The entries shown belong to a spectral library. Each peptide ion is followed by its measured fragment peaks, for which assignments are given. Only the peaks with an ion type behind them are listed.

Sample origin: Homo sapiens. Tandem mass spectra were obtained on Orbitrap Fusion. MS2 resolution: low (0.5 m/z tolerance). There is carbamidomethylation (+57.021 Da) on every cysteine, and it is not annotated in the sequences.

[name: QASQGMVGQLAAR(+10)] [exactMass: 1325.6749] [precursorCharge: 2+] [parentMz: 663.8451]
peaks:
1) [172.11, 31] a2
2) [182.06, 24] b2-H2O
3) [185.16, 30] y1
4) [200.09, 24] b2
5) [256.12, 17] y2
6) [269.14, 23] b3-H2O
7) [287.14, 17] b3
8) [327.16, 15] y3
9) [397.17, 10] b4-H2O
10) [398.17, 10] b4-NH3
11) [440.24, 16] y4
12) [454.18, 10] b5-H2O
13) [455.24, 52] b5-NH3
14) [456.21, 19] b5-NH3 M+1
15) [568.30, 13] y5
16) [625.35, 87] y6
17) [626.31, 29] y6 M+1
18) [655.03, 78] precursor-H2O²⁺
19) [724.40, 68] y7
20) [725.43, 22] y7 M+1
21) [855.48, 39] y8
22) [856.41, 17] y8 M+1
23) [869.44, 11] b9-H2O
24) [912.48, 100] y9
25) [913.45, 44] y9 M+1
26) [983.50, 10] b10-NH3
27) [1040.51, 27] y10
28) [1041.48, 15] y10 M+1
29) [1127.54, 71] y11
30) [1128.52, 43] y11 M+1
31) [1198.61, 12] y12
Estimated confidence: secure

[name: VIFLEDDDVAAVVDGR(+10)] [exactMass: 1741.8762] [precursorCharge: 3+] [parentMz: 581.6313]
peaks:
1) [167.08, 10] y1-H2O
2) [185.13, 59] y1
3) [213.11, 33] b2
4) [224.15, 8] y2-H2O
5) [242.11, 100] y2
6) [339.19, 8] y3-H2O
7) [357.16, 31] y3
8) [358.12, 7] y3 M+1
9) [360.18, 28] b3
10) [361.17, 10] b3 M+1
11) [399.21, 9] y8²⁺
12) [445.22, 7] a4
13) [456.24, 63] y4
14) [457.18, 15] y4 M+1
15) [473.20, 10] b4
16) [555.33, 50] y5
17) [556.24, 15] y5 M+1
18) [574.25, 7] a5
19) [602.25, 8] b5
20) [626.30, 64] y6
21) [627.30, 23] y6 M+1
22) [697.34, 54] y7
23) [698.33, 20] y7 M+1
24) [717.32, 8] b6
25) [796.43, 7] y8
26) [947.39, 18] b8
27) [948.38, 13] b8 M+1
28) [1270.54, 7] y12
Estimated confidence: secure

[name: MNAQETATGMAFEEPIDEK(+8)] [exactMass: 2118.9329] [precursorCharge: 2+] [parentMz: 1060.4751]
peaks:
1) [246.07, 34] b2
2) [284.07, 19] y2
3) [317.13, 26] b3
4) [399.28, 25] y3
5) [428.20, 13] b4-NH3
6) [445.19, 14] b4
7) [557.23, 12] b5-NH3
8) [574.22, 17] b5
9) [591.32, 16] y5-H2O
10) [609.35, 100] y5
11) [610.32, 19] y5 M+1
12) [720.31, 14] y6-H2O
13) [738.43, 22] y6
14) [867.37, 15] y7
15) [1014.38, 22] y8
16) [1051.48, 12] precursor-H2O²⁺
17) [1085.47, 20] y9
18) [1086.45, 13] y9 M+1
19) [1273.55, 32] y11
20) [1274.49, 18] y11 M+1
21) [1374.59, 27] y12
22) [1375.56, 17] y12 M+1
23) [1445.59, 14] y13
24) [1446.43, 13] y13 M+1
25) [1546.62, 20] y14
26) [1547.58, 15] y14 M+1
Estimated confidence: secure

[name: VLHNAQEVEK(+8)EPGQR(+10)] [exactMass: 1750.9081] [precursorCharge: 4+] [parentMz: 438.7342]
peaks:
1) [185.14, 20] y1
2) [234.14, 17] y4²⁺
3) [350.16, 13] b3
4) [370.21, 14] y3
5) [431.29, 5] y7²⁺
6) [436.24, 9] a4
7) [449.23, 12] y4-H2O
8) [464.27, 8] b4
9) [467.25, 100] y4
10) [468.22, 20] y4 M+1
11) [535.29, 9] b5
12) [578.28, 8] y5-H2O
13) [596.30, 19] y5
14) [597.23, 5] y5 M+1
15) [732.35, 14] y6
16) [733.40, 5] y6 M+1
17) [861.43, 11] y7
18) [862.41, 4] y7 M+1
Estimated confidence: secure